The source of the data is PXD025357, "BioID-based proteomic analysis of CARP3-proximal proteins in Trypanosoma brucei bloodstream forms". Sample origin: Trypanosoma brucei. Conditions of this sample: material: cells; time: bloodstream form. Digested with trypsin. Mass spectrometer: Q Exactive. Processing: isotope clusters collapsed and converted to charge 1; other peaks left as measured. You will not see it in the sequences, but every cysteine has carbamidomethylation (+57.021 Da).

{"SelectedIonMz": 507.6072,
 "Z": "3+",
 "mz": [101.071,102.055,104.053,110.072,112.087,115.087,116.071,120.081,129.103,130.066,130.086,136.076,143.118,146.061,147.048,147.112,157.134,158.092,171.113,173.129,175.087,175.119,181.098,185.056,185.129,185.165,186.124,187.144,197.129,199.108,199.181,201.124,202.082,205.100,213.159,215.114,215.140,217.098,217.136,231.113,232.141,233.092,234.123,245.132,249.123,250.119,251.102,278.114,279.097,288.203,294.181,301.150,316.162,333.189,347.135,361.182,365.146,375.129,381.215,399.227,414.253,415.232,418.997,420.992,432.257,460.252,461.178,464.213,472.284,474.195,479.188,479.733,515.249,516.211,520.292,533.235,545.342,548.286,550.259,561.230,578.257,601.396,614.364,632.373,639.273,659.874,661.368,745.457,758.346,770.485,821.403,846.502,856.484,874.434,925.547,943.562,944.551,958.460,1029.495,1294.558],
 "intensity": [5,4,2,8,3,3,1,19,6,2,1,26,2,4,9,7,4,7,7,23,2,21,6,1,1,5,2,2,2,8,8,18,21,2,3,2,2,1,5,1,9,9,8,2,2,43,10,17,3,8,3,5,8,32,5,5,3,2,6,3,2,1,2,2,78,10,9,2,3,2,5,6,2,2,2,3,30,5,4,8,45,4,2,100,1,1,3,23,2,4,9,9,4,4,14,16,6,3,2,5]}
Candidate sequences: {"NYSNVPTISIVTGR": 0.99}
Elemental formula: C66H109N19O22 | Calculated mass: 1519.7995 Da | Error: +0.2 ppm | Organism: Trypanosoma brucei | Neutral mass: 1519.800 Da
Peak annotations:
ion	m/z
imm(R-NH3)	112.087
imm(Y)	136.076
y_1-NH3	158.092
internal PT-CO	171.113
internal IS-CO	173.129
y_1	175.119
internal PT-H2O	181.098
internal IV-CO	185.165
internal TI-CO	187.144
internal VP	197.129
internal PT	199.108
internal IS	201.124
internal SN	202.082
internal IV	213.159
y_2-NH3	215.114
internal TI	215.140
y_2	232.141
internal YS-H2O	233.092
a_2	250.119
internal YS	251.102
b_2	278.114
internal SNV	301.150
y_3-NH3	316.162
y_3	333.189
b_3-H2O	347.135
b_3	365.146
internal PTIS	399.227
y_4-NH3	415.232
y_4	432.257
b_4-H2O	461.178
internal YSNV	464.213
y_9^2	472.284
b_4	479.188
y_5	545.342
a_5	550.259
b_5-NH3	561.230
b_5	578.257
y_6-H2O	614.364
y_6	632.373
y_7	745.457
b_7-H2O	758.346
y_8	846.502
y_9-H2O	925.547
y_9	943.562
b_9-H2O	958.460